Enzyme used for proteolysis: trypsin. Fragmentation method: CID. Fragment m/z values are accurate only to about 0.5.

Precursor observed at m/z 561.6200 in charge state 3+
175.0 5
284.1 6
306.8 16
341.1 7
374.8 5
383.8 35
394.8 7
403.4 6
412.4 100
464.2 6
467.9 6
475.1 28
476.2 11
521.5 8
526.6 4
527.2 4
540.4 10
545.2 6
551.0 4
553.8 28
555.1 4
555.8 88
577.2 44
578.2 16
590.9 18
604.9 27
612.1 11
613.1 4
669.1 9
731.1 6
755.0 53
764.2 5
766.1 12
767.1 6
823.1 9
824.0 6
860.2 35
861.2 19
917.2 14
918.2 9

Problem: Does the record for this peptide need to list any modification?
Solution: Yes, list a TMT 6/10/11-plex tag on the N-terminus.

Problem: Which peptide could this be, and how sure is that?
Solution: (+229.16)-SFLPGEGPGHGQDR
Certainty: very strong

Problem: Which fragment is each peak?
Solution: 175.0 (y1+) | 306.8 (y5++) | 383.8 (y7++) | 412.4 (y8++) | 464.2 (b2+) | 475.1 (y4+) | 476.2 (y4+ iso1) | 527.2 (b9-H2O++) | 553.8 (y11++) | 555.8 (precursor-H2O+++) | 577.2 (b3+) | 578.2 (b3+ iso1) | 604.9 (b10++) | 612.1 (y5+) | 613.1 (y5+ iso1) | 669.1 (y6+) | 731.1 (b5+) | 755.0 (b13++) | 766.1 (y7+) | 767.1 (y7+ iso1) | 823.1 (y8+) | 824.0 (y8+ iso1) | 860.2 (b6+) | 861.2 (b6+ iso1) | 917.2 (b7+) | 918.2 (b7+ iso1)